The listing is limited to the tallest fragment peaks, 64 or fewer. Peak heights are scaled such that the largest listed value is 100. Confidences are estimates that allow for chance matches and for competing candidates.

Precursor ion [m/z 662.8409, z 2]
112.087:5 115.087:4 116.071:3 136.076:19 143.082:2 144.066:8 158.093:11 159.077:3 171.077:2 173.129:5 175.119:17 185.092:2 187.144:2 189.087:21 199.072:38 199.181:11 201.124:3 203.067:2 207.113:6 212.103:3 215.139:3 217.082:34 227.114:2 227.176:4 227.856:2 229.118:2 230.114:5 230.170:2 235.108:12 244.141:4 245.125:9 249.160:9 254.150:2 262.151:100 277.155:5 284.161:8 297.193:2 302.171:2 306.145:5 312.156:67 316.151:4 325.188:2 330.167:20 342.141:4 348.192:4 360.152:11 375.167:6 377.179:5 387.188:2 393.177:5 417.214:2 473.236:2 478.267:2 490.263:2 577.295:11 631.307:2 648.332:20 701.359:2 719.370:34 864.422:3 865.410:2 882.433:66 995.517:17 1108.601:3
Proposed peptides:
1. DTLIYAASIDSR, near certain
PTMs: none; Theoretical neutral mass: 1323.6670 Da; Precursor mass error: +0.2 ppm; Share of listed intensity explained: 93%; Bonds covered: 10 of 11; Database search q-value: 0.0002; Protein match: Mitochondrial-processing peptidase subunit alpha (Mppa, Q7K3W2); Position in protein: 174-185; Precursor neutral mass: 1323.667 Da; Stretches of unproven order: D1-T2
Peak identities: 262.151 [y2], 312.156 [b3-18], 882.433 [y8], 199.072 [b2-18], 719.370 [y7], 217.082 [b2], 189.087 [a2], 648.332 [y6], 330.167 [b3], 136.076 [immonium Y], 175.119 [y1], 995.517 [y9], 235.108 [internal YA], 577.295 [y5], 158.093 [y1-17], 360.152 [y3-17], 199.181 [internal LI-28], 249.160 [internal IY-28], 245.125 [y2-17], 207.113 [internal YA-28], 377.179 [y3], 230.114 [internal AAS], 112.087 [immonium R-17], 277.155 [internal IY], 306.145 [internal YAA], 173.129 [internal SI-28], 393.177 [internal YAAS], 115.087 [internal AA-28], 316.151 [internal SID], 227.176 [internal LI], 348.192 [internal IYA], 244.141 [y2-18], 201.124 [internal SI], 159.077 [internal AS], 1108.601 [y10], 215.139 [internal TL], 864.422 [y8-18], 212.103 [internal AAS-18], 302.171 [a3], 473.236 [y4-17], 490.263 [y4], 187.144 [internal TL-28], 203.067 [internal DS], 865.410 [y8-17], 229.118 [internal ID], 387.188 [internal ASID], 701.359 [y7-18], 143.082 [internal AA], 631.307 [y6-17]

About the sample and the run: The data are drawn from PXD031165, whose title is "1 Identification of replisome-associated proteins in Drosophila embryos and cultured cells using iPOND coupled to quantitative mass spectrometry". The biological source of the sample is Drosophila melanogaster. Experimental condition: extract: iPOND streptavidin pull-down of EdU-labelled nascent chromatin; multiplexed conditions: EdU pulse and thymidine chase replicates. Protease for the digest: trypsin. Spectra were acquired by HCD fragmentation.